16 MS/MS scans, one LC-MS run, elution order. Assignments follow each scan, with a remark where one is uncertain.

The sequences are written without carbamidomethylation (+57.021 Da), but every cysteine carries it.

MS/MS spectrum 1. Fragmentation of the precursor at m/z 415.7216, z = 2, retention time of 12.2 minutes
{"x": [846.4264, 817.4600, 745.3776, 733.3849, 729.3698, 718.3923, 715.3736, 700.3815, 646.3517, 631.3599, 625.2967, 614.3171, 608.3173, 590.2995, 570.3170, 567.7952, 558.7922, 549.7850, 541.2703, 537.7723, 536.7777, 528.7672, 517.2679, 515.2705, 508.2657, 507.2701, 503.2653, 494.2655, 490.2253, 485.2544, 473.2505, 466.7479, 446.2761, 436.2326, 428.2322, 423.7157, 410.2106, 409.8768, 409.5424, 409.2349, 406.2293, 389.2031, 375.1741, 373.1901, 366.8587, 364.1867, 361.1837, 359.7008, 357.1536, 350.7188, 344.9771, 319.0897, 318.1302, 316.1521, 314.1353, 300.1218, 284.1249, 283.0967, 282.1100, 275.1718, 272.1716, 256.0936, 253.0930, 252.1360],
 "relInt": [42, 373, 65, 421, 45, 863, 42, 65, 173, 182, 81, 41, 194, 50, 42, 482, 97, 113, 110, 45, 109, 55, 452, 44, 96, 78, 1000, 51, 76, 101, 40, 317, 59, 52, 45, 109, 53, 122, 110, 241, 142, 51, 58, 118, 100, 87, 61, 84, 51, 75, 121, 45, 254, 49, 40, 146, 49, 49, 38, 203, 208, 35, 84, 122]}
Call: PSEAALSR
Confidence in the match: 70%
Explained peaks:
  314.1353 b3
  446.2761 y4
  646.3517 y6
  715.3736 y7-18
  733.3849 y7

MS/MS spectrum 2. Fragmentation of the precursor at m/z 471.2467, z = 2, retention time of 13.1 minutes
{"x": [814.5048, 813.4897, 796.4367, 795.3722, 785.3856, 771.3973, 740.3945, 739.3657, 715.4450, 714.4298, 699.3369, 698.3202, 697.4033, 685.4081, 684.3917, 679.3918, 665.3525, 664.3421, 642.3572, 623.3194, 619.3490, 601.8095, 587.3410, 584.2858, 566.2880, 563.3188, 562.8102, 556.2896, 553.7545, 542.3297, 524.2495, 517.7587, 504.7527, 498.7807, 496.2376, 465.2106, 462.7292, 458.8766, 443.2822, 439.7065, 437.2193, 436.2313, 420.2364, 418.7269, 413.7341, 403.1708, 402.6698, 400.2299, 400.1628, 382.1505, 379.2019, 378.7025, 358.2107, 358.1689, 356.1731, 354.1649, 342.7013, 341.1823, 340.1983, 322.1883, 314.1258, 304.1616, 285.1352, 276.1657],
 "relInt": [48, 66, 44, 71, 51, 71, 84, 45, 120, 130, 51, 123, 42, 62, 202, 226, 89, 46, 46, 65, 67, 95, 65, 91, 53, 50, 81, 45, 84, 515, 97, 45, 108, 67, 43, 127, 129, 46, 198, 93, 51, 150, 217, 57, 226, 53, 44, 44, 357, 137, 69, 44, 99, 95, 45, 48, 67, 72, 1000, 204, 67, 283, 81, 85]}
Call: DFHAINPK
Confidence in the match: 99%
Elemental formula: C43H64N12O12; Calculated monoisotopic mass: 940.4767 Da; Order not shown by the fragments: A4-I5
Explained peaks:
  285.1352 int(FH)
  322.1883 int(HAI)
  340.1983 y6^2
  341.1823 y3-17
  356.1731 int(FHA)
  358.2107 y3
  382.1505 b3-18
  400.1628 b3
  413.7341 y7^2
  436.2313 int(HAIN)
  462.7292 precursor-17^2
  542.3297 y5
  556.2896 a5
  584.2858 b5
  679.3918 y6
  698.3202 b6
  795.3722 b7

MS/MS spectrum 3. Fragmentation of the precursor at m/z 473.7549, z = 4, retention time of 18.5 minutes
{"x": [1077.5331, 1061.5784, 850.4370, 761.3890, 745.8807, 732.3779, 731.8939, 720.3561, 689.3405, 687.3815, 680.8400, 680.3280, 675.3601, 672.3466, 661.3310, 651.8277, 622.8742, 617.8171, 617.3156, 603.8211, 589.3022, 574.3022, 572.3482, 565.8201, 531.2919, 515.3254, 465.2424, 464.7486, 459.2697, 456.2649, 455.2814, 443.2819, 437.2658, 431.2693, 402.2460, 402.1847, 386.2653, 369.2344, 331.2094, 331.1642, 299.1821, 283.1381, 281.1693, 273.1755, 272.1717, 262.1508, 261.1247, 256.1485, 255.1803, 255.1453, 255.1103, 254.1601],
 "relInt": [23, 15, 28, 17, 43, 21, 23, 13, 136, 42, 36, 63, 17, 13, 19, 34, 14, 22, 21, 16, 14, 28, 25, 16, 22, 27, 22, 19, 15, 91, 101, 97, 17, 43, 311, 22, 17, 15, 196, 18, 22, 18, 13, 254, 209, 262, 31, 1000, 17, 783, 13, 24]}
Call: GDKPQLAHTLN(deam)GSGLAVGR
Confidence in the match: 85%
Elemental formula: C80H134N26O27; Calculated monoisotopic mass: 1890.9912 Da; Order not shown by the fragments: G1-L10, N11-G12, V17-R19
Explained peaks:
  283.1381 b3-18
  331.2094 y3
  402.2460 y4
  515.3254 y5
  531.2919 b10^2
  572.3482 y6
  617.3156 b12^2
  617.8171 b12^2 M+1
  651.8277 b13-18^2
  675.3601 y14-17^2
  680.3280 b14-18^2
  689.3405 b14^2
  745.8807 b15^2
  850.4370 b18-18^2
  1061.5784 b10

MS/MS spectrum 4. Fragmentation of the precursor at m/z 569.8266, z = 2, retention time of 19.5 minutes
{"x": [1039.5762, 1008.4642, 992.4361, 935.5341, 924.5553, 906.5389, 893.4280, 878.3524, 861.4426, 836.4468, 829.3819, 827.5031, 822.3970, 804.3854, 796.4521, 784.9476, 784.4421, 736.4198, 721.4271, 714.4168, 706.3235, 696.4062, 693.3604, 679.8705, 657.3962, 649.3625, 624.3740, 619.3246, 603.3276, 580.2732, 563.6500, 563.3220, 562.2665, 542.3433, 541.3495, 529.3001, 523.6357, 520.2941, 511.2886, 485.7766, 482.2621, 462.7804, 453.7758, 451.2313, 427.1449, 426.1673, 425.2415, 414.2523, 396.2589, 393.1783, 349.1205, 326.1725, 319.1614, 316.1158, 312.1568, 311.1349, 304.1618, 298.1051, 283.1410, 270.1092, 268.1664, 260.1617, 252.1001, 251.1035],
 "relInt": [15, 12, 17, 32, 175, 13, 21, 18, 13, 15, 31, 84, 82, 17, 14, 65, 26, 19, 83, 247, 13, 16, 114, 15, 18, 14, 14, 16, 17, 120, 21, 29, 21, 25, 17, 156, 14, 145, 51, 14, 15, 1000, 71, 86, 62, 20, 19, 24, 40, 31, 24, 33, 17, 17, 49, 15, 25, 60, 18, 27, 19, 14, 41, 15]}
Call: VDPLGKPLDGK
Confidence in the match: 99%
Elemental formula: C51H87N13O16; Calculated monoisotopic mass: 1137.6394 Da; Order not shown by the fragments: P7-L8, D9-K11
Explained peaks:
  268.1664 int(PLG)
  312.1568 b3
  319.1614 y3
  326.1725 int(DPL)
  396.2589 int(PLGK)
  414.2523 y8^2
  425.2415 b4
  453.7758 y9-18^2
  462.7804 y9^2
  482.2621 b5
  511.2886 y5-18
  520.2941 y10^2
  529.3001 y5
  657.3962 y6
  696.4062 y7-18
  714.4168 y7
  827.5031 y8
  906.5389 y9-18
  924.5553 y9
  1039.5762 y10

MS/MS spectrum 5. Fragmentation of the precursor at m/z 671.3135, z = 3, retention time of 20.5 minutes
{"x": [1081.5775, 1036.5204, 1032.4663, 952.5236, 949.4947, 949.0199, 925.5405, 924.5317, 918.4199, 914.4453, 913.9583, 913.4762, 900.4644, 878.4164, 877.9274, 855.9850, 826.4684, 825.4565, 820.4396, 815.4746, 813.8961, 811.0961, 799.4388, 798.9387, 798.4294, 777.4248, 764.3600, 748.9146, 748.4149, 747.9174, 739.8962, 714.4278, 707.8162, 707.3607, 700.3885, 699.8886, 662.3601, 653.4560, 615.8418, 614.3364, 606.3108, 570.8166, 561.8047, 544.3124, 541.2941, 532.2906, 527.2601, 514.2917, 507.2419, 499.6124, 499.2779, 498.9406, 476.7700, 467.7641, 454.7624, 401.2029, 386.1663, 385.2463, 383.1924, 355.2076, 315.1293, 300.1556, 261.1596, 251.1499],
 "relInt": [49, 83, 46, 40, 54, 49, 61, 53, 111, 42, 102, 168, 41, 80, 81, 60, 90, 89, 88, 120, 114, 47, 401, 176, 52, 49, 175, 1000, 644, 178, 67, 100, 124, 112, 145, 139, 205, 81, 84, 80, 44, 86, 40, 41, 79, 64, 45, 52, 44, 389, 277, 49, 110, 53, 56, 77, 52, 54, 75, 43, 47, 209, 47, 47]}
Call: ADAGAVISASHNPYEDN(-nh3)GIK
Confidence in the match: 30%
Explained peaks:
  315.1293 b4
  386.1663 b5
  707.8162 y13^2
  764.3600 y14^2
  813.8961 y15^2
  877.9274 y17^2
  918.4199 y8
  1032.4663 y9

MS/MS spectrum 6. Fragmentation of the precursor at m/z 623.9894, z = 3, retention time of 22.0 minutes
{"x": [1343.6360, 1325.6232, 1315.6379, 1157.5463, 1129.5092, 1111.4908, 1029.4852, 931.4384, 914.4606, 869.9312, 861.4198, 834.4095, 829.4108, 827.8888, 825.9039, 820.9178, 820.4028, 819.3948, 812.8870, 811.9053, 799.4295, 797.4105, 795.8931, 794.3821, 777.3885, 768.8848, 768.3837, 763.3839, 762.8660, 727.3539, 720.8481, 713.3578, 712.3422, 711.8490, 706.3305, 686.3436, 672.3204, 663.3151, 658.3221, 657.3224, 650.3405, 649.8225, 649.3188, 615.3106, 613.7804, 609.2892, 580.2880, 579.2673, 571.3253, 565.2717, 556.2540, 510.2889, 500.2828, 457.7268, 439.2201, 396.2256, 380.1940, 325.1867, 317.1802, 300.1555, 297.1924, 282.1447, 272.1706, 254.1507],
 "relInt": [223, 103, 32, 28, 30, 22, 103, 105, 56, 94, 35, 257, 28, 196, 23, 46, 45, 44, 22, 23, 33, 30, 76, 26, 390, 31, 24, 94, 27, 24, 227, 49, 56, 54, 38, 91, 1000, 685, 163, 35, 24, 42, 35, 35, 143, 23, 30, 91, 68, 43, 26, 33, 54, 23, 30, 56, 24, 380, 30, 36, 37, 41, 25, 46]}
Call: TLANQEHHPESVPINAL
Confidence in the match: 99%
Elemental formula: C81H128N24O27; Calculated monoisotopic mass: 1868.9381 Da; Order not shown by the fragments: T1-E6, P9-E10, S11-V12
Explained peaks:
  300.1555 y3-17
  317.1802 y3
  325.1867 int(PIN)
  396.2256 int(PINA)
  510.2889 y5-17
  579.2673 b10^2
  613.7804 b11-18^2
  657.3224 b6
  663.3151 b12-18^2
  672.3204 b12^2
  711.8490 b13-18^2
  712.3422 b13-17^2
  720.8481 b13^2
  727.3539 y13-17^2
  768.3837 b14-18^2
  768.8848 b14-17^2
  777.3885 b14^2
  794.3821 b7
  825.9039 b15-17^2
  834.4095 b15^2
  861.4198 b16-17^2
  869.9312 b16^2
  931.4384 b8
  1157.5463 b10
  1315.6379 a12
  1325.6232 b12-18
  1343.6360 b12

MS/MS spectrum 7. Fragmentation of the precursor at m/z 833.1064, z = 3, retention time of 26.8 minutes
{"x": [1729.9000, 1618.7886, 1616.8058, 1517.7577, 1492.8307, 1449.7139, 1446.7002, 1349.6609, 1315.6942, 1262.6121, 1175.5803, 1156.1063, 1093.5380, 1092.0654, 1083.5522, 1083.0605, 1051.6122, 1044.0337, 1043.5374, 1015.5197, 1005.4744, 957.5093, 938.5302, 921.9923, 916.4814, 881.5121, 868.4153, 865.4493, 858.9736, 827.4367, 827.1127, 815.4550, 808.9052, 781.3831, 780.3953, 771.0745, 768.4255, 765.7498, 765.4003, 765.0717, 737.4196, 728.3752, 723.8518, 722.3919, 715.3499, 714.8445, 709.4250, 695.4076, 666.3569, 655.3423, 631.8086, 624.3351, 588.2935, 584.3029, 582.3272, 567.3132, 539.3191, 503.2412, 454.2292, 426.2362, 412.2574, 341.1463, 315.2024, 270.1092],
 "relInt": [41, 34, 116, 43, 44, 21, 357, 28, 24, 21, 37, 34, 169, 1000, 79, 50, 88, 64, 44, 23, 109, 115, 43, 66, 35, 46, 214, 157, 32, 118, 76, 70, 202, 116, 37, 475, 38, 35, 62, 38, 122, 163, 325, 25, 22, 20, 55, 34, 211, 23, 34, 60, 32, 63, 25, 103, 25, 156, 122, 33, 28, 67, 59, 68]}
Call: SVKPGDALIGLPSSGLHSN(deam)GYSLAR
Confidence in the match: 99%
Elemental formula: C109H177N31O36; Calculated monoisotopic mass: 2496.2973 Da; Order not shown by the fragments: S1-V2, G5-D6, P12-S13, G15-L16, G20-R25
Explained peaks:
  270.1092 int(PGD)
  315.2024 b3
  341.1463 int(PGDA)
  412.2574 b4
  454.2292 int(PGDAL)
  503.2412 y9^2
  567.3132 int(PGDALI)
  584.3029 b6
  588.2935 y11^2
  631.8086 y12^2
  655.3423 b7
  666.3569 y6
  714.8445 y14-18^2
  715.3499 y14-18^2 M+1
  723.8518 y14^2
  728.3752 y22^3
  768.4255 b8
  771.0745 y23^3
  780.3953 y15^2
  781.3831 y7
  808.9052 y16^2
  815.4550 b17^2
  827.4367 precursor-17^3
  858.9736 b18^2
  865.4493 y17^2
  868.4153 y8
  881.5121 b9
  916.4814 b19^2
  921.9923 y18^2
  938.5302 b10
  957.5093 y19^2
  1005.4744 y9
  1043.5374 y21^2
  1044.0337 y21^2 M+1
  1051.6122 b11
  1083.0605 y22-18^2
  1083.5522 y22-17^2
  1092.0654 y22^2
  1156.1063 y23^2
  1175.5803 y11
  1262.6121 y12
  1446.7002 y14
  1492.8307 b16
  1616.8058 y16
  1729.9000 y17

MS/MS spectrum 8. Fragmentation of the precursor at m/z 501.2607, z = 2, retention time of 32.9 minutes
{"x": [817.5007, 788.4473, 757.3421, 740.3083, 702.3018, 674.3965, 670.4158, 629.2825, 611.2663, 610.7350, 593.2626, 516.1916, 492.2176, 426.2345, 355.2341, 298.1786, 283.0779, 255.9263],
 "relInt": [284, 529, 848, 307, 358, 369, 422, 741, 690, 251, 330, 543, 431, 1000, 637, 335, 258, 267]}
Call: SDEPSLQLL
Confidence in the match: 99%
Elemental formula: C43H72N10O17; Calculated monoisotopic mass: 1000.5077 Da; Order not shown by the fragments: S1-E3, P4-S5
Explained peaks:
  298.1786 int(PSL)
  355.2341 y3-18
  426.2345 int(PSLQ)
  516.1916 b5
  611.2663 b6-18
  629.2825 b6
  670.4158 y6
  740.3083 b7-17
  757.3421 b7

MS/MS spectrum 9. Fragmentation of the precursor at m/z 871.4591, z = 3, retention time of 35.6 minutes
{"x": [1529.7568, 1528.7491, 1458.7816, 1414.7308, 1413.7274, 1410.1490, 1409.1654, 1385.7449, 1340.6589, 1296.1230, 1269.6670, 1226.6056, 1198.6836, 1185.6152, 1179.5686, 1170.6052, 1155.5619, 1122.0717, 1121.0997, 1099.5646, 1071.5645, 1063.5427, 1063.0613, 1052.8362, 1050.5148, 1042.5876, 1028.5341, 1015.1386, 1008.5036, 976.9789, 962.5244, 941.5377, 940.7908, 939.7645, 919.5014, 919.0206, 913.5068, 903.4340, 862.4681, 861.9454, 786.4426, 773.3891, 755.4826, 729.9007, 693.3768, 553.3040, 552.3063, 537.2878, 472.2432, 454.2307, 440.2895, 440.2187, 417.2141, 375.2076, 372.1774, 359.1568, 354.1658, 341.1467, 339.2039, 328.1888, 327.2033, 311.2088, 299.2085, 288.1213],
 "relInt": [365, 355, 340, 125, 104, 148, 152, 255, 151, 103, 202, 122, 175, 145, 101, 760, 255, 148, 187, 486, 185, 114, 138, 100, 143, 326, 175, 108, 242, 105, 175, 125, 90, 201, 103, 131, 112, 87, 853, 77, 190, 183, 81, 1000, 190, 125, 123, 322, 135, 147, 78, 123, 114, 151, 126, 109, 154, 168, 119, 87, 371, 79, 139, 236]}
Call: EIEVW(diox)SLPGAIPEKIEVDVTPMK
Confidence in the match: 40%
Explained peaks:
  339.2039 int(LPGA)
  354.1658 b3-18
  372.1774 b3
  375.2076 y3
  693.3768 y12^2
  862.4681 y16^2
  919.0206 y17^2
  962.5244 y18^2
  1063.0613 y19-17^2
  1071.5645 y19^2
  1121.0997 y20^2
  1185.6152 y21^2
  1385.7449 y12

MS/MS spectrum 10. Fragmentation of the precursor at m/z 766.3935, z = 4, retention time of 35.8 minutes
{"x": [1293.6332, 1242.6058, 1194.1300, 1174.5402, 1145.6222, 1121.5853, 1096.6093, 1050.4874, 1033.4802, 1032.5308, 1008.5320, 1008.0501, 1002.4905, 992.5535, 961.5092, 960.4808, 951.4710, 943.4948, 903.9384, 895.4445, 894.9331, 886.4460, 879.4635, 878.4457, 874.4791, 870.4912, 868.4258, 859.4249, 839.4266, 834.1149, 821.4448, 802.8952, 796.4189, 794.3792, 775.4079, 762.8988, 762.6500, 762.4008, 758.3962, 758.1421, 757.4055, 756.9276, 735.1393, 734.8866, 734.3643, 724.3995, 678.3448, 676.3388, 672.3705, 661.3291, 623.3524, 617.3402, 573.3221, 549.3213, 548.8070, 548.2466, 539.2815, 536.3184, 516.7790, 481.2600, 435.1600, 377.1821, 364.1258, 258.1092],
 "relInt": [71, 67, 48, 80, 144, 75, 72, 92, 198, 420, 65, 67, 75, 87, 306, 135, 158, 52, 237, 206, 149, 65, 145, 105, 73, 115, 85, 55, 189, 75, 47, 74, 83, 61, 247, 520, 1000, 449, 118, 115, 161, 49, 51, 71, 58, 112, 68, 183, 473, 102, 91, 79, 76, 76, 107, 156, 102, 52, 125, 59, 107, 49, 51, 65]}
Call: unassigned

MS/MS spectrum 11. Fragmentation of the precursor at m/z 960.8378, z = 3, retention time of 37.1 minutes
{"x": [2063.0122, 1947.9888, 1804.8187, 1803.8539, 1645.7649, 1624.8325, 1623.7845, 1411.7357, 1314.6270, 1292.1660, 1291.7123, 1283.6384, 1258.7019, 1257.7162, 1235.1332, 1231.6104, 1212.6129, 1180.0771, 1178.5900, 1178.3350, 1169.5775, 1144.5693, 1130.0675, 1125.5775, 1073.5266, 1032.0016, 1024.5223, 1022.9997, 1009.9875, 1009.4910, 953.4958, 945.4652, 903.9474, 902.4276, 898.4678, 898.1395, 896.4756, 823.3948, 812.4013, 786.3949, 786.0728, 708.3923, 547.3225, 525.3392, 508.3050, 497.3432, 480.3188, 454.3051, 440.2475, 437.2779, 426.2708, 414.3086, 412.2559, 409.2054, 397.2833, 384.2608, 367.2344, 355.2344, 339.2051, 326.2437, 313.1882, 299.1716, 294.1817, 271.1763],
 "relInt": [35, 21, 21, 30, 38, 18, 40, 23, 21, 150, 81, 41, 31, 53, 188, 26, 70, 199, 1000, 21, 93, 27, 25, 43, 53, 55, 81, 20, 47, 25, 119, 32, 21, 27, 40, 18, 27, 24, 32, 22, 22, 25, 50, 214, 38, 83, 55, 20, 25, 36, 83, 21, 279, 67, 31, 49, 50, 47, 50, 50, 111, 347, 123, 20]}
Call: VAQLLPLQTLGTPDQASTAGSTSLVDFK with a sodium ion in place of a proton (+21.982 Da) (unlocalised)
Confidence in the match: 90%
Explained peaks:
  271.1763 a3
  294.1817 y2
  299.1716 b3
  313.1882 int(AQL)
  339.2051 int(PLQ)
  355.2344 int(QLL)
  384.2608 a4
  409.2054 y3
  412.2559 b4
  426.2708 int(AQLL)
  497.3432 a5
  508.3050 b5-17
  525.3392 b5
  708.3923 y6
  823.3948 y16^2
  896.4756 y8
  902.4276 y18^2
  953.4958 y9
  1009.4910 y20^2
  1009.9875 y20^2 M+1
  1024.5223 y10
  1073.5266 y21^2
  1125.5775 y11
  1130.0675 y22^2
  1169.5775 y23-18^2
  1178.5900 y23^2
  1212.6129 y12
  1235.1332 y24^2
  1283.6384 y13
  1645.7649 y16
  1803.8539 y18

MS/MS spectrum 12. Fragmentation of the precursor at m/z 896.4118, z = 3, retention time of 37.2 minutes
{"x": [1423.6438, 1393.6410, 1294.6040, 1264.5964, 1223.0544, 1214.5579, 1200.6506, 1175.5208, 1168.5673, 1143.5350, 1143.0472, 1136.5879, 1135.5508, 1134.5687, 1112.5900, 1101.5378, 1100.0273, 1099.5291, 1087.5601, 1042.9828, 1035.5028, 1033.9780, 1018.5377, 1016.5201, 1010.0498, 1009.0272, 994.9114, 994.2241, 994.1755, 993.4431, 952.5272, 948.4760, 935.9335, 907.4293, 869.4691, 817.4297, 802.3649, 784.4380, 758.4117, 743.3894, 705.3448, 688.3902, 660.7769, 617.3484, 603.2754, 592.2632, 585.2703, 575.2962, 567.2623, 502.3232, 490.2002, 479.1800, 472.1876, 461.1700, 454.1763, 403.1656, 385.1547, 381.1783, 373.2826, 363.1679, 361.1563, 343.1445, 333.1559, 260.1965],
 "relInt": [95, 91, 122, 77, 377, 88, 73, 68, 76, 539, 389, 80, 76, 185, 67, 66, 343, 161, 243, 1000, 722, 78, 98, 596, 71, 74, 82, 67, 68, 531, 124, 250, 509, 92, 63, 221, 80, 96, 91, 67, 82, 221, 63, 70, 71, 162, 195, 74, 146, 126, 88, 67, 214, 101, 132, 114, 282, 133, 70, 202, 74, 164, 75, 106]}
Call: not identified

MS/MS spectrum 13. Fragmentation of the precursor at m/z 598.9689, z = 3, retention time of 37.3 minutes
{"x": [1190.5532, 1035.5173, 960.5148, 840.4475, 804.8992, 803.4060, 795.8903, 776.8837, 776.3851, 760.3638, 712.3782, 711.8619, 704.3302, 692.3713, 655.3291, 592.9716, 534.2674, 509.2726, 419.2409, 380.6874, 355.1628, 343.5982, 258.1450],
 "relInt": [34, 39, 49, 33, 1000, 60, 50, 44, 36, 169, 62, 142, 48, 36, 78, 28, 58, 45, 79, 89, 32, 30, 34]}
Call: SVGELLALTEPEDLMR with a sodium ion in place of a proton (+21.982 Da); the site is not settled
Confidence in the match: 40%
Explained peaks:
  355.1628 b4-18
  380.6874 y6^2
  419.2409 y3
  534.2674 y4
  592.9716 precursor-18^3
  655.3291 y11^2
  711.8619 y12^2
  760.3638 y6
  776.3851 y13^2
  776.8837 y13^2 M+1
  795.8903 y14-18^2
  804.8992 y14^2
  1035.5173 b10

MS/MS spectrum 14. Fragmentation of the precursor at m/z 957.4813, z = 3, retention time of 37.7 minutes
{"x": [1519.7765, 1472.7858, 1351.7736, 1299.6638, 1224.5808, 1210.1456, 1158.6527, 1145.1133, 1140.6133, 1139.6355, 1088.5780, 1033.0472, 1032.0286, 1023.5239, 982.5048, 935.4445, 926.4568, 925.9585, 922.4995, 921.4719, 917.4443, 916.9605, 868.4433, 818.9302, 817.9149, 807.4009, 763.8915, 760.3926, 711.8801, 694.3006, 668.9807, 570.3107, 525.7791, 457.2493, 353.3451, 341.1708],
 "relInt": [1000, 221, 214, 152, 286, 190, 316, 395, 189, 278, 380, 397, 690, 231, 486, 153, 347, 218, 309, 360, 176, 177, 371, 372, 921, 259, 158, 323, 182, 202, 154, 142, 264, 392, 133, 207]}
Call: SSNYELIVLDTPPTAHALDFLDAPNR isolated at M+1
Confidence in the match: 90%
Elemental formula: C128H197N33O42; Calculated monoisotopic mass: 2868.4294 Da; Order not shown by the fragments: S1-E5, P12-D22, A23-R26
Explained peaks:
  457.2493 y4
  694.3006 b6
  760.3926 y14-18^2
  807.4009 b7
  817.9149 y15^2
  868.4433 y16^2
  916.9605 y17-18^2
  917.4443 y17-17^2
  925.9585 y17^2
  926.4568 y17^2 M+1
  982.5048 y18^2
  1023.5239 y19-17^2
  1032.0286 y19^2
  1088.5780 y20^2
  1145.1133 y21^2
  1519.7765 y14-18

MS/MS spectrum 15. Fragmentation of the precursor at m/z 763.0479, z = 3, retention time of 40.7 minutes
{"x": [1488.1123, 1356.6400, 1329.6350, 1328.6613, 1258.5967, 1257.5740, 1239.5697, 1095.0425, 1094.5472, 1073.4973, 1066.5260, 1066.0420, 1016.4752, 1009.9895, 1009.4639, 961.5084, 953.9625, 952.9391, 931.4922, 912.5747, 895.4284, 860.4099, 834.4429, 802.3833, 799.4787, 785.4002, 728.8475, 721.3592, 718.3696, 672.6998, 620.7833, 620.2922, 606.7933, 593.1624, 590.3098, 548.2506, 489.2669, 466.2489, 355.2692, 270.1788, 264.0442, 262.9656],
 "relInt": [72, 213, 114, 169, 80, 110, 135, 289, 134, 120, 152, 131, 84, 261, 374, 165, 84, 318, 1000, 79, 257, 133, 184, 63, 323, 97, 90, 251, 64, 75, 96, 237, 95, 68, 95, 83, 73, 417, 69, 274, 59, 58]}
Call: no confident match

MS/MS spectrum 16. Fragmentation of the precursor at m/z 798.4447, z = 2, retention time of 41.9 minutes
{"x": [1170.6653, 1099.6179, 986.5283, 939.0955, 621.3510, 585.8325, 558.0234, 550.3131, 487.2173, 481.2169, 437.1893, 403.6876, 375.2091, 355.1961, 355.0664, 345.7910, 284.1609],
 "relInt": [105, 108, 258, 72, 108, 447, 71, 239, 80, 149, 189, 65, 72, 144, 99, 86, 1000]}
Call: MTGLLTQVAALAAAPAP
Confidence in the match: 90%
Elemental formula: C71H122N18O21S; Calculated monoisotopic mass: 1594.8753 Da; Order not shown by the fragments: M1-A10, P15-P17
Explained peaks:
  284.1609 y3
  355.1961 y4
  986.5283 b10
  1099.6179 b11
  1170.6653 b12

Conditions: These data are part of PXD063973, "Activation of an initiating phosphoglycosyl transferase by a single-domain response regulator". Taxon: Myxococcus xanthus DK 1622. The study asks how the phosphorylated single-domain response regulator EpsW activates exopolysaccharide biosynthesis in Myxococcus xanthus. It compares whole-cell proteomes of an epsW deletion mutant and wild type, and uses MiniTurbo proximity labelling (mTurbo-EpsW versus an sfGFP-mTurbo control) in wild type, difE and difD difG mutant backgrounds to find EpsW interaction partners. Digestion protease: trypsin. MS instrument: Orbitrap Exploris 480 | fragmentation: HCD.